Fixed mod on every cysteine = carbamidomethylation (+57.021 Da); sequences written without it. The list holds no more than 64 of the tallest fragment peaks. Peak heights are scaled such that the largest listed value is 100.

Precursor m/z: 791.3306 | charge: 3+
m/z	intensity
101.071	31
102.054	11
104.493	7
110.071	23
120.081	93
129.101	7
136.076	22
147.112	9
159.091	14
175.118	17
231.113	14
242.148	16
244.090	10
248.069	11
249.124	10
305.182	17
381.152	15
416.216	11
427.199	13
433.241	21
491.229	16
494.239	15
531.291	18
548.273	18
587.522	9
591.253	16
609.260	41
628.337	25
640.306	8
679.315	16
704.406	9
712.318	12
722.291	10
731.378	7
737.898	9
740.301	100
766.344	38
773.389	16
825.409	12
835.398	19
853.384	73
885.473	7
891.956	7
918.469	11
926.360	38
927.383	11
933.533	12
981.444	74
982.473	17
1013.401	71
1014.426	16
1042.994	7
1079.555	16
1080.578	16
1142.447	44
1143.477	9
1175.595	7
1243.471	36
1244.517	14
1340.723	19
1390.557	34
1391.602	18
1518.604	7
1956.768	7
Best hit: (+43.01)-SHNLDMIQFTESCSMDQSAK
ID confidence: fairly confident
Modifications: carbamylation on the N-terminus
Formula: C95H150N28O37S3
Theoretical neutral mass: 2370.9879 Da
Mass error: -7.5 ppm
Share of listed intensity explained: 39%
Order taken from the database: S1-I7, S18-A19
Fragment annotation: 147.112 y1+; 305.182 y3+; 433.241 y4+; 548.273 y5+; 679.315 y6+; 766.344 y7+; 926.360 y8+; 1013.401 y9+; 1142.447 y10+; 1243.471 y11+; 1390.557 y12+; 1518.604 y13+; 129.101 y1-H2O+; 416.216 y4-NH3+; 101.071 Q immonium; 102.054 E immonium; 110.071 H immonium; 120.081 F immonium

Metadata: Derived from Homo sapiens. Cleavage enzyme: trypsin. Fragmentation was done with HCD.